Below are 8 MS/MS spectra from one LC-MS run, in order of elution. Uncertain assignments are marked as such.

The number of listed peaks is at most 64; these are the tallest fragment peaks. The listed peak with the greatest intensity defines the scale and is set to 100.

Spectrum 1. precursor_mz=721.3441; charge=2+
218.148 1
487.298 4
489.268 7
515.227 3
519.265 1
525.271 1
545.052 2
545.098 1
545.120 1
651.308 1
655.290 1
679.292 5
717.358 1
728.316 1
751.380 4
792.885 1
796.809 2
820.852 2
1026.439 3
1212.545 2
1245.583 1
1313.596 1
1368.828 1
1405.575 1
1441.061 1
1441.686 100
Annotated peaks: 218.148 y2, 489.268 y5, 1026.439 y10, 1212.545 y12, 1313.596 y13, 1441.686 precursor
Candidate sequences:
#1 KTSVSDYGDAAEAK - 90%
Monoisotopic mass: 1440.6733 Da
Backbone bonds with an ion: 5 of 13
Protein match: Inorganic pyrophosphatase (ppa, A0A1N5T5Z9)
Precursor neutral mass: 1440.674 Da

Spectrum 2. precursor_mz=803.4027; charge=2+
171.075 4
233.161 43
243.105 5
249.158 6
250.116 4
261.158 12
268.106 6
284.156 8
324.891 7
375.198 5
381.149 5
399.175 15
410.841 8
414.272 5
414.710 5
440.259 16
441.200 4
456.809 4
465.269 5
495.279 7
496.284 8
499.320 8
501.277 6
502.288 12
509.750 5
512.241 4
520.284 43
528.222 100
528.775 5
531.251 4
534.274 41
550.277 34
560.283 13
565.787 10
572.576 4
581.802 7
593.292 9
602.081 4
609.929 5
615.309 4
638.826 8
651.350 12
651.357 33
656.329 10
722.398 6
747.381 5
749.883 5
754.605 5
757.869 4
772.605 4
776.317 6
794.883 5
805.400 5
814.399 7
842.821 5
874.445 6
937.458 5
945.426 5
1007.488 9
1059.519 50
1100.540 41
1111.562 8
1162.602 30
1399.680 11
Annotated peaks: 440.259 y4, 581.802 y11(2+), 638.826 y12(2+), 651.357 y6, 722.398 y7, 794.883 precursor-NH3(2+), 1162.602 y11
Candidate sequences:
#1 ESINPQTNAPNPPAR - 90%
Monoisotopic mass: 1604.7907 Da
Backbone bonds with an ion: 5 of 14
Protein match: SBDS family ribosome maturation protein (CPM_0329, A0A1N5SVG5)
Precursor neutral mass: 1604.791 Da

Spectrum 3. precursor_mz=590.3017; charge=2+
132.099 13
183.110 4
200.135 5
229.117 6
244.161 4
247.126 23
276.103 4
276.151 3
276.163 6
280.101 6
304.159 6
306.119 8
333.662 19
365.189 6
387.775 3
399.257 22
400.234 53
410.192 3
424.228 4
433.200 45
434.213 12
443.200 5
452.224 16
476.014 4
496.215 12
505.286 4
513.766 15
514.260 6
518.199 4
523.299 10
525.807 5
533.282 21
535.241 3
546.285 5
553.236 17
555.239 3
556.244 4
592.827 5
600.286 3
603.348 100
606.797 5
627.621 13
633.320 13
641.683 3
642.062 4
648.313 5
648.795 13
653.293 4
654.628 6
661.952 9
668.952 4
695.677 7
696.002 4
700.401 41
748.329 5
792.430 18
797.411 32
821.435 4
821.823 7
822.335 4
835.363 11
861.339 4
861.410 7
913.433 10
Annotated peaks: 304.159 y2, 433.200 y3, 535.241 b5, 546.285 y4, 792.430 y6
Candidate sequences:
#1 GSDKFVIEER - 90%
Monoisotopic mass: 1178.5932 Da
Backbone bonds with an ion: 5 of 9
Protein match: peptidylprolyl isomerase (CPM_1476, A0A1N5VTK7)
Precursor neutral mass: 1178.589 Da

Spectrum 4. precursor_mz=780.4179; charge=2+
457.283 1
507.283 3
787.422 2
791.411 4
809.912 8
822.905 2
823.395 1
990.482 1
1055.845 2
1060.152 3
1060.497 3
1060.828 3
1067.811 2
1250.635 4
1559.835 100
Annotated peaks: 457.283 b4, 990.482 y8, 1250.635 y10, 1559.835 precursor
Candidate sequences:
#1 IPVFIQTENEEIK - 90%
Monoisotopic mass: 1558.8243 Da
Backbone bonds with an ion: 3 of 12
Precursor neutral mass: 1558.821 Da

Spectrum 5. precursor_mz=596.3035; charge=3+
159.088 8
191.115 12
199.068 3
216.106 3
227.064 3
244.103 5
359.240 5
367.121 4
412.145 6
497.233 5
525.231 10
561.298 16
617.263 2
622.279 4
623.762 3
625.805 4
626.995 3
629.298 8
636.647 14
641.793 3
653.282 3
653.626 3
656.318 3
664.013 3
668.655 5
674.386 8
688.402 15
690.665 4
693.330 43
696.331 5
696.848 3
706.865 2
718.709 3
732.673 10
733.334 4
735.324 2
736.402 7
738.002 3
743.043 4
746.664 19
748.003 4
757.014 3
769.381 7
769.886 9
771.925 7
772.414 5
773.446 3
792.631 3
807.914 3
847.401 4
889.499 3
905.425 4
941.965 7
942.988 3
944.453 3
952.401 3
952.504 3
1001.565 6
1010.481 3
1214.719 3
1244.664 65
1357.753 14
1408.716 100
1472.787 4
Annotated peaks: 227.064 b2-H2O, 412.145 b4-H2O, 525.231 b5-H2O, 561.298 y5, 674.386 y6, 736.402 y13(2+), 771.925 y14(2+), 773.446 y7, 1001.565 y9, 1244.664 y11, 1357.753 y12
Candidate sequences:
#1 EDANIGWLDVIGDNKK - 99%
Monoisotopic mass: 1785.8897 Da
Backbone bonds with an ion: 8 of 15
Protein match: Type III restriction-modification system subunit M (CSP5_1792, A0A1N5WEL5)
Precursor neutral mass: 1785.889 Da

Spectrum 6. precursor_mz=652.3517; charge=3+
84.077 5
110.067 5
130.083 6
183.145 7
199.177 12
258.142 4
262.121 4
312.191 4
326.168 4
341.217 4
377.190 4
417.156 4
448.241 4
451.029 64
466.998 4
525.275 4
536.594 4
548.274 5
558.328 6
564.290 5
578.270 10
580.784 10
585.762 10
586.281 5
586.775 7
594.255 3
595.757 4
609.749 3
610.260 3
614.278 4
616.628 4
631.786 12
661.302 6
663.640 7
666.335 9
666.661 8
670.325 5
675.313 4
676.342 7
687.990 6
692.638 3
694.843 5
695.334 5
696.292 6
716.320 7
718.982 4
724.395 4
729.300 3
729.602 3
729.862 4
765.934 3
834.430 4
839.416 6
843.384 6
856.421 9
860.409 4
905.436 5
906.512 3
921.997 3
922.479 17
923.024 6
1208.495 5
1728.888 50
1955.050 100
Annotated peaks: 199.177 a2, 258.142 y2-H2O, 341.217 b3, 448.241 y4, 525.275 y9(2+), 694.843 y12(2+), 724.395 y6, 839.416 y7, 856.421 y15-NH3(2+), 906.512 b8, 1728.888 y15, 1955.050 precursor
Candidate sequences:
#1 LINLIHSDPLDYIATEK - 90%
Monoisotopic mass: 1954.0411 Da
Backbone bonds with an ion: 7 of 16
Protein match: Solute-binding protein (CPM_0510, A0A1N5TD62)
Precursor neutral mass: 1954.033 Da

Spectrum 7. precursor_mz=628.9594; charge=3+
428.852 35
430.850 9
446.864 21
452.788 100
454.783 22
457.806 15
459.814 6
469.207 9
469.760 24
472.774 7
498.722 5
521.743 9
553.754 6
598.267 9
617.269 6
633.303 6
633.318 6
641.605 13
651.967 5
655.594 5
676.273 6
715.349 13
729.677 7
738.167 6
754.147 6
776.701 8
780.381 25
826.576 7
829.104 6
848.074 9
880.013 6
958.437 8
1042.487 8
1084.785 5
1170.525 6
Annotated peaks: 469.207 b4, 521.743 y8(2+), 598.267 b5-H2O, 633.303 y5, 715.349 b6, 780.381 y6, 958.437 b8, 1042.487 y8, 1170.525 y9
Candidate sequences:
#1 THETFVQDFFEDLEK - 90%
Monoisotopic mass: 1883.8578 Da
Backbone bonds with an ion: 6 of 14
Protein match: Methionine--tRNA ligase (metG, A0A1N5SGL3)
Precursor neutral mass: 1883.856 Da

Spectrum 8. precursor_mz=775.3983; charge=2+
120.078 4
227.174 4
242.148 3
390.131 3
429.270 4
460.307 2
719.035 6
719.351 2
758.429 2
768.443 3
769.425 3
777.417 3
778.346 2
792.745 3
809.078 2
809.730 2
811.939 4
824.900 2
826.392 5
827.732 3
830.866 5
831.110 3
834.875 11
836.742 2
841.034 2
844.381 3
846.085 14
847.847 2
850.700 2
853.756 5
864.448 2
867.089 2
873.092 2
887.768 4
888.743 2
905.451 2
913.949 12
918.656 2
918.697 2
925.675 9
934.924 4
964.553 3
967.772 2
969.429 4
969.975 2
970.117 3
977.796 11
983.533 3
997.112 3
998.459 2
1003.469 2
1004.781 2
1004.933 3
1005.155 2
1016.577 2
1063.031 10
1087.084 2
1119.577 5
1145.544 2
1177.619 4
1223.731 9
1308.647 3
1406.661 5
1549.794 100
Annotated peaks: 120.078 imm(F), 242.148 b3, 864.448 y7, 1177.619 y10, 1308.647 y11, 1549.794 precursor
Candidate sequences:
#1 AGIMEIADIFDINK - 60%
#2 another sequence or form - 40%
Precursor neutral mass: 1548.782 Da

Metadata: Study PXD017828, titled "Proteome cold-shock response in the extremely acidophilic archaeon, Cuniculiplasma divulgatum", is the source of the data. Derived from Cuniculiplasma divulgatum. Conditions of this sample: strain: S5 (JCM 30642T); material: cells; medium: modified DSMZ medium 88. Cleaved with trypsin.